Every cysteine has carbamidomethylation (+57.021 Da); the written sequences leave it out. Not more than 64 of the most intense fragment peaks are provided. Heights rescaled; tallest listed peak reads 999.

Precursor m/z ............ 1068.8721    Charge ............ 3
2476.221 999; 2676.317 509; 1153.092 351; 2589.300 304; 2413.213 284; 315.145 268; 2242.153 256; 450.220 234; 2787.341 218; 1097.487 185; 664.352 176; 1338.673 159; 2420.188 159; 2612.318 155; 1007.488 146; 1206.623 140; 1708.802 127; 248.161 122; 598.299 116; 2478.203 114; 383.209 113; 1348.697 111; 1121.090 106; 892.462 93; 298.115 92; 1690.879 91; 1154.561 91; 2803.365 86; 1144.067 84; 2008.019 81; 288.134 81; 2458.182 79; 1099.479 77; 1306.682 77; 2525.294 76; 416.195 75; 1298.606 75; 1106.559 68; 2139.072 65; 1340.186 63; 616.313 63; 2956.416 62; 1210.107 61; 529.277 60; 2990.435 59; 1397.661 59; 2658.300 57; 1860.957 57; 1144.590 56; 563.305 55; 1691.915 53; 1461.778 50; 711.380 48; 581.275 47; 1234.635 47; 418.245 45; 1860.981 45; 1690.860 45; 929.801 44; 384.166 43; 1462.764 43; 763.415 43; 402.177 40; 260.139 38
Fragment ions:
- 248.161: y2 +TK
- 450.220: y4 +SD
- 563.305: y5 +I
- 664.352: y6 +T
- 763.415: y7 +V
- 892.462: y8 +E
- 1007.488: y9 +D
- 1106.559: y10 +V
- 1234.635: y11 +K
- 1348.697: y12 +N
- 1461.778: y13 +L
- 1690.879: y15 +TQ
- 1860.981: y17 +GI
- 2008.019: y18 +M(+15.99)
- 1153.092: y21²⁺ +PAE
- 1210.107: y22²⁺ +N
- 2476.221: y23 +G
- 2589.300: y24 +I
- 2676.317: y25 +S
- 1338.673: y25²⁺
- 2990.435: y27 +WQ
- 529.277: b4
- 616.313: b5 +S
- 1121.090: y21-CH4SO²⁺
- 1144.067: y21-H2O²⁺
- 2458.182: y23-H2O
- 2525.294: y24-CH4SO
- 2658.300: y25-H2O
- 1306.682: y25-CH4SO²⁺
- 2787.341: y26-NH3
- 383.209: b3-H2O
- 598.299: b5-H2O
- 711.380: b6-H2O
- 260.139: internal TW-CO
- 288.134: internal TW
- 315.145: internal WQ
- 384.166: internal WQS-H2O
- 402.177: internal WQS
- 416.195: internal TWQ
Top candidate: LTWQSIGNPAEM(+15.99)GITQLNKVDEVTISDTK
Match confidence: confident
Calculated monoisotopic mass: 3203.6020 Da | Explained intensity: 69% | Backbone bonds with an ion: 20 of 28 | Measured neutral mass: 3203.594 Da | Order taken from the database: L1-T2, W3-Q4, P9-E11, G13-I14, T15-Q16, S26-D27, T28-K29

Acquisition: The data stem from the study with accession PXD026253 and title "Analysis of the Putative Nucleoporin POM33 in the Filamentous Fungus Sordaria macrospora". Species sampled: Sordaria macrospora. Experimental condition: material: mycelium; medium: biomalt maize medium (BMM), liquid; time: 3 days growth; extract: anti-TagRFP-T pulldown, in-gel tryptic digest. Proteolysis: trypsin. Instrument: Q Exactive HF. Peaks come from MaxQuant's processed lists, in which most multiply charged fragments are given as 1+.